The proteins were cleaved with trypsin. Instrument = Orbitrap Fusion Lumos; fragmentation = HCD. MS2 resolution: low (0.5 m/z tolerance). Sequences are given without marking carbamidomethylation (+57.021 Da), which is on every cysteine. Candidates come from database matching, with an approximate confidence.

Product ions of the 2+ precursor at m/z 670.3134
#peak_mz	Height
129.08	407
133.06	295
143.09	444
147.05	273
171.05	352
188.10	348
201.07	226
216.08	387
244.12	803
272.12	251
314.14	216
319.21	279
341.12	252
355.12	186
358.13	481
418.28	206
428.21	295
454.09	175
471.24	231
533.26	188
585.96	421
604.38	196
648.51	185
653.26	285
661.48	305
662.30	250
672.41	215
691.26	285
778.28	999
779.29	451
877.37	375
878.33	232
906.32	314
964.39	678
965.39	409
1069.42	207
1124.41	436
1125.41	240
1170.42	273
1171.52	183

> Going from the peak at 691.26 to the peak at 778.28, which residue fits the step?
Subtraction gives 87.02, which matches the residue mass of serine (S) (87.03).

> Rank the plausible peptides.
  NTCSVSSADVTAK, 0.99

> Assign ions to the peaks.
129.08 -> y1-H2O, 147.05 -> y1, 188.10 -> a2, 201.07 -> y2-NH3, 216.08 -> b2, 319.21 -> y3, 358.13 -> b3-H2O, 418.28 -> y4, 533.26 -> y5, 604.38 -> y6 or y12-H2O 2+, 661.48 -> p-H2O 2+, 691.26 -> y7, 778.28 -> y8, 779.29 -> y8 isotope, 877.37 -> y9, 878.33 -> y9 isotope, 964.39 -> y10, 965.39 -> y10 isotope, 1124.41 -> y11, 1125.41 -> y11 isotope

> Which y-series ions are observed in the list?
y1, y3, y4, y5, y7, y8, y9, y10 and y11.